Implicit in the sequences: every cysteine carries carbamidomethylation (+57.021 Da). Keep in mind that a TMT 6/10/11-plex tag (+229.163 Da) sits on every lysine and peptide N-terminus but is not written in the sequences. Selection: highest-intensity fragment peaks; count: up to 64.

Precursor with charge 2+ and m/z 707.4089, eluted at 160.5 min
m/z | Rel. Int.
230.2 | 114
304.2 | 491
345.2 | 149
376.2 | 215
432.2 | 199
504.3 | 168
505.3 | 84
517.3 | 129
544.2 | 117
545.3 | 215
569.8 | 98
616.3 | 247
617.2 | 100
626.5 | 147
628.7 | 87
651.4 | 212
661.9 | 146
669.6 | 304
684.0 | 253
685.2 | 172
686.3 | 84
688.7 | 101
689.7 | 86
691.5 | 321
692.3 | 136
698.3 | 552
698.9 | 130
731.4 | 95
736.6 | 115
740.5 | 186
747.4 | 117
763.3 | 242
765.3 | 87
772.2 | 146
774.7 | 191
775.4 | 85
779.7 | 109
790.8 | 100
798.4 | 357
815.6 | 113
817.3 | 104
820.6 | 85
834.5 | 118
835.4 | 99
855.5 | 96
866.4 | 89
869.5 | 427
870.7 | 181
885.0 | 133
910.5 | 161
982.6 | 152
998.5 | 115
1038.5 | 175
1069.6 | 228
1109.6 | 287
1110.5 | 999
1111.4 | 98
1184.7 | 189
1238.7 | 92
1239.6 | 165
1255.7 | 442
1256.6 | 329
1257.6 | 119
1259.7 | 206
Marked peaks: 376.2 [y1], 504.3 [y2], 651.4 [y3], 798.4 [y4], 869.5 [y5], 982.6 [y6], 1069.6 [y7], 345.2 [b1], 432.2 [b2], 545.3 [b3], 616.3 [b4], 763.3 [b5], 910.5 [b6], 1038.5 [b7], 517.3 [a3], 698.3 [prec-H2O++], 617.2 [b4 M+1]
Shortlist: {"DSIAFFQK": "high, 99%"}
Modifications: only the fixed ones | Molecular formula: C61[13C]8H106N12[15N]2O17 | Theoretical neutral mass: 1412.8069 Da | Share of listed intensity explained: 32% | Backbone bonds with an ion: 7 of 7 | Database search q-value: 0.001 | Protein match: Cytochrome P450 3A2 (Cyp3a2, P05183) | Protein positions: 244-251 | Protein's organism: Rattus norvegicus | Neutral mass: 1412.803 Da | Order not shown by the fragments: none

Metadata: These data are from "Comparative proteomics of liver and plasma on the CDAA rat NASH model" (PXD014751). Sample origin: Rattus norvegicus. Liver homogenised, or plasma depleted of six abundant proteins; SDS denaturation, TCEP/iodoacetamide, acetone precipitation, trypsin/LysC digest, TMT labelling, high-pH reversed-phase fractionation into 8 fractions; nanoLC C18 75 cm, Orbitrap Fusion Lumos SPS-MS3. Sample details: strain: Han Wistar (RjHan:WI); time: 12 weeks on diet; diet: CDAA and CSAA animals mixed in one TMT plex. The proteins had been digested by trypsin. Acquisition details: instrument Orbitrap Fusion Lumos, fragmentation CID. Fragment tolerance: 0.5 m/z.